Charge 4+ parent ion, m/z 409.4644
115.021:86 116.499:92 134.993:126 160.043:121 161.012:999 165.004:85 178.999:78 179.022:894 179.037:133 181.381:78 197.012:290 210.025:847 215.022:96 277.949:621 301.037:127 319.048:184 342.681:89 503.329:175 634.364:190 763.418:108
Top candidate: MEREAALAEMSKLR (toss-up, 60%)
Matched peaks: 503.329 [y4] | 634.364 [y5] | 763.418 [y6]

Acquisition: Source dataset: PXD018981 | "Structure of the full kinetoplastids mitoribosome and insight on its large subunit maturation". The study's record names Leishmania tarentolae and Trypanosoma cruzi cruzi. Cryo-EM study of mitoribosomes purified from the kinetoplastid parasites Leishmania tarentolae and Trypanosoma cruzi. Proteomics of the purified mitoribosome samples identifies their protein composition. The two species are analysed separately, without a treatment comparison. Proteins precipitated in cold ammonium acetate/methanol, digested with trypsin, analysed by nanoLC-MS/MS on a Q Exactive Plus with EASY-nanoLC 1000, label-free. The proteins were cleaved with trypsin.